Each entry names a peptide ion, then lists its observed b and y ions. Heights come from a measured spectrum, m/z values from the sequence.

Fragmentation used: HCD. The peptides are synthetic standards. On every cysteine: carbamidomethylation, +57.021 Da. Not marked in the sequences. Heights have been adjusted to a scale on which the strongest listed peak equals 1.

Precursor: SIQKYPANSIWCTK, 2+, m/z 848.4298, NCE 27
147.113 | 0.020 "y1+"
201.123 | 0.130 "b2+"
248.160 | 0.060 "y2+"
329.182 | 0.240 "b3+"
408.191 | 0.100 "y3+"
457.277 | 0.130 "b4+"
538.763 | 0.010 "y9++"
594.270 | 0.170 "y4+"
620.340 | 0.500 "b5+"
684.342 | 0.090 "y11++"
707.354 | 0.020 "y5+"
717.393 | 0.020 "b6+"
748.372 | 0.100 "y12++"
794.387 | 0.040 "y6+"
804.914 | 0.020 "y13++"
902.473 | 0.010 "b8+"
908.429 | 0.040 "y7+"
979.467 | 0.040 "y8+"
1076.519 | 1.000 "y9+"
1102.589 | 0.030 "b10+"
1239.583 | 0.380 "y10+"
1288.668 | 0.010 "b11+"
1367.678 | 0.090 "y11+"
1495.736 | 0.020 "y12+"

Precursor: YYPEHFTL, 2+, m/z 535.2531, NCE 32
132.102 | 0.170 "y1+"
233.150 | 0.090 "y2+"
327.134 | 0.150 "b2+"
372.190 | 0.200 "y6++"
380.218 | 0.040 "y3+"
453.721 | 0.030 "y7++"
517.277 | 0.420 "y4+"
646.320 | 0.060 "y5+"
690.288 | 0.020 "b5+"
743.372 | 1.000 "y6+"
906.436 | 0.110 "y7+"

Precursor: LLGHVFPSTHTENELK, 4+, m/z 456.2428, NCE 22
147.113 | 0.020 "y1+"
227.175 | 0.060 "b2+"
260.197 | 0.070 "y2+"
260.666 | 0.020 "b5++"
334.200 | 0.040 "b6++"
385.860 | 0.050 "y10+++"
421.256 | 0.040 "b4+"
434.882 | 0.020 "y11+++"
435.719 | 0.010 "y7++"
486.243 | 0.010 "y8++"
513.591 | 0.080 "y13+++"
520.324 | 0.040 "b5+"
521.591 | 0.020 "b14+++"
529.759 | 0.030 "y9++"
532.599 | 0.830 "y14+++"
570.293 | 1.000 "y15+++"
578.286 | 0.430 "y10++"
651.820 | 0.100 "y11++"
667.393 | 0.020 "b6+"
701.354 | 0.050 "y12++"
717.362 | 0.030 "b13++"
733.373 | 0.040 "y6+"
781.884 | 0.020 "b14++"

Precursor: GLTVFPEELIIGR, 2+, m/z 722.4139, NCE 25
171.113 | 0.030 "b2+"
232.140 | 0.040 "y2+"
272.160 | 0.170 "b3+"
345.224 | 0.030 "y3+"
371.229 | 0.130 "b4+"
458.309 | 0.030 "y4+"
463.769 | 0.120 "y8++"
518.297 | 0.080 "b5+"
537.303 | 0.220 "y9++"
571.393 | 0.020 "y5+"
637.361 | 0.020 "y11++"
700.435 | 0.020 "y6+"
829.478 | 0.030 "y7+"
926.531 | 1.000 "y8+"
1073.599 | 0.510 "y9+"
1172.667 | 0.070 "y10+"
1273.715 | 0.020 "y11+"

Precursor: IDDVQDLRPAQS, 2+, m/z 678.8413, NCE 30
106.050 | 0.020 "y1+"
229.118 | 0.260 "b2+"
234.108 | 0.090 "y2+"
305.146 | 0.020 "y3+"
344.145 | 1.000 "b3+"
402.198 | 0.310 "y4+"
443.214 | 0.140 "b4+"
457.738 | 0.020 "y8++"
478.246 | 0.020 "b8++"
507.272 | 0.010 "y9++"
558.299 | 0.340 "y5+"
562.291 | 0.010 "b10++"
571.272 | 0.030 "b5+"
671.383 | 0.500 "y6+"
686.299 | 0.060 "b6+"
786.410 | 0.620 "y7+"
914.469 | 0.830 "y8+"
955.484 | 0.350 "b8+"
1013.537 | 0.170 "y9+"
1123.574 | 0.050 "b10+"
1128.564 | 0.180 "y10+"
1243.591 | 0.120 "y11+"

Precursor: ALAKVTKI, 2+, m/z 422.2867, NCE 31
132.102 | 0.300 "y1+"
185.128 | 0.750 "b2+"
256.166 | 0.130 "b3+"
260.197 | 0.250 "y2+"
294.708 | 0.050 "y5++"
330.226 | 0.310 "y6++"
361.245 | 0.410 "y3+"
384.261 | 0.100 "b4+"
386.768 | 0.200 "y7++"
460.313 | 0.290 "y4+"
483.329 | 0.320 "b5+"
584.377 | 0.170 "b6+"
588.408 | 0.300 "y5+"
659.445 | 1.000 "y6+"
712.472 | 0.060 "b7+"
772.529 | 0.110 "y7+"

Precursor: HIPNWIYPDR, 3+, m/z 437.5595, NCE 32
175.119 | 0.520 "y1+"
194.103 | 0.050 "y3++"
251.150 | 0.530 "b2+"
275.635 | 0.030 "y4++"
290.146 | 0.070 "y2+"
324.666 | 0.010 "b5++"
387.199 | 0.590 "y3+"
462.246 | 0.210 "b4+"
511.266 | 0.030 "b8++"
550.262 | 1.000 "y4+"
648.325 | 0.320 "b5+"
663.346 | 0.140 "y5+"
761.409 | 0.050 "b6+"

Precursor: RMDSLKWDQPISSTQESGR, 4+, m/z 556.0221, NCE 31
175.119 | 0.100 "y1+"
232.140 | 0.110 "y2+"
288.149 | 0.040 "b2+"
288.640 | 0.050 "y5++"
302.150 | 0.030 "b5++"
319.172 | 0.440 "y3+"
339.164 | 0.090 "y6++"
387.522 | 0.060 "b9+++"
403.176 | 0.110 "b3+"
419.873 | 0.040 "b10+++"
448.215 | 0.780 "y4+"
457.568 | 0.010 "b11+++"
459.237 | 0.050 "b7++"
486.578 | 0.180 "b12+++"
490.208 | 0.110 "b4+"
516.750 | 0.270 "b8++"
531.265 | 0.020 "y10++"
540.266 | 0.030 "y14+++"
549.272 | 0.020 "b14+++"
576.274 | 0.550 "y5+"
580.779 | 0.920 "b9++"
603.292 | 0.460 "b5+"
629.306 | 0.080 "b10++"
677.321 | 0.210 "y6+"
685.848 | 0.210 "b11++"
729.364 | 0.140 "b12++"
731.387 | 0.120 "b6+"
764.353 | 0.280 "y7+"
772.880 | 0.040 "b13++"
851.385 | 1.000 "y8+"
887.433 | 0.020 "b15++"
1032.493 | 0.040 "b8+"
1160.552 | 0.060 "b9+"

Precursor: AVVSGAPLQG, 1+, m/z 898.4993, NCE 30
171.113 | 0.030 "b2+"
204.098 | 0.350 "y2+"
270.181 | 0.030 "b3+"
317.182 | 0.070 "y3+"
357.213 | 0.030 "b4+"
414.235 | 1.000 "y4+"
485.272 | 0.200 "y5+"
542.293 | 0.010 "y6+"
582.325 | 0.030 "b7+"
629.325 | 0.030 "y7+"
695.409 | 0.030 "b8+"
728.394 | 0.010 "y8+"
823.467 | 0.010 "b9+"